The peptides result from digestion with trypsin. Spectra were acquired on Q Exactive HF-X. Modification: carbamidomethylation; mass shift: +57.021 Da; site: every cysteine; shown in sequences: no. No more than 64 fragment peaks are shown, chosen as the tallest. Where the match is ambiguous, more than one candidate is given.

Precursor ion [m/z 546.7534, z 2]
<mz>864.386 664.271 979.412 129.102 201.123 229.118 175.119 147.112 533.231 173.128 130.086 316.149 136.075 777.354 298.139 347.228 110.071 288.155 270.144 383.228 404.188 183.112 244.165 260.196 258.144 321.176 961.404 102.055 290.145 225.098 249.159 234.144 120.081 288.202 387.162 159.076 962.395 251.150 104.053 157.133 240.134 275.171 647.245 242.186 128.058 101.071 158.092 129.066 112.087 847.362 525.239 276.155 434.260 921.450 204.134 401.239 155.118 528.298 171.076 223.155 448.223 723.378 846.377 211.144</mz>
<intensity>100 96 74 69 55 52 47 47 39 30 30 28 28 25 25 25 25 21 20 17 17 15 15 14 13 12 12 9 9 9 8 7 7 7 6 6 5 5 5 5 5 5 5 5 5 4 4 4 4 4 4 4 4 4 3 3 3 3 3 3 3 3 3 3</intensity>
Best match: IDSLMENDR
Confidence: secure, 99%
Could also be: none in contention
PTMs: none; Elemental formula: C43H73N13O18S; Calculated monoisotopic mass: 1091.4917 Da; Mass error: +0.5 ppm; Matched intensity: 57%; Bond coverage: 8 of 8; Observed mass: 1091.492 Da; Order taken from the database: none
Annotated peaks: imm. E at 102.055, imm. M at 104.053, imm. R-NH3 at 112.087, y1-NH3 at 158.092, y1 at 175.119, a2 at 201.123, b2 at 229.118, a3 at 288.155, y2 at 290.145, b3-H2O at 298.139, b3 at 316.149, y3-NH3 at 387.162, y3 at 404.188, y4 at 533.231, y5-NH3 at 647.245, y5 at 664.271, y6 at 777.354, y7-H2O at 846.377, y7-NH3 at 847.362, y7 at 864.386, y8-H2O at 961.404, y8-NH3 at 962.395, y8 at 979.412